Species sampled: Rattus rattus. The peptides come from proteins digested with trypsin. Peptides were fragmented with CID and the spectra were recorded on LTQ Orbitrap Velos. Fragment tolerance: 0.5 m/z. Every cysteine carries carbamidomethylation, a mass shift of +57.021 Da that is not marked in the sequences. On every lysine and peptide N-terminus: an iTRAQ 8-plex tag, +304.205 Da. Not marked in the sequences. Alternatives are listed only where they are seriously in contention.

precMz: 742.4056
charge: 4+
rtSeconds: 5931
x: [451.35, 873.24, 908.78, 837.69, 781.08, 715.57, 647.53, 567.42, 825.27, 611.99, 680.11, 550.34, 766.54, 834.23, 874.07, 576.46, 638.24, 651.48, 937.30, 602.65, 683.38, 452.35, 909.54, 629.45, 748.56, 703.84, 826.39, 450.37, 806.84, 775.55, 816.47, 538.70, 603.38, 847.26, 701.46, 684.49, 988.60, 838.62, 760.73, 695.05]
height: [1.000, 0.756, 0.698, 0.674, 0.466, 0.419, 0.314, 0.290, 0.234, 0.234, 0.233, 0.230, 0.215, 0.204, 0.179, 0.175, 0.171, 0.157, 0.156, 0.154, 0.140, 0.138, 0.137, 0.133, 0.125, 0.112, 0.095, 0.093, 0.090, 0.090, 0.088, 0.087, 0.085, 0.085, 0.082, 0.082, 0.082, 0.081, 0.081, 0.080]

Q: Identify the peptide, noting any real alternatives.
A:
#1 YDELYSSLTALLAAGSQLDTVK	99%

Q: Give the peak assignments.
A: y1+ 451.35, b13++ 873.24, b14++ 908.78, b12++ 837.69, b11++ 781.08, y10++ 647.53, y9++ 611.99, y2+ 550.34, y4+ 766.54, y8++ 576.46, y3+ 651.48, b15++ 937.30, y1+ iso1 452.35, b5+ 988.60, y12++ 760.73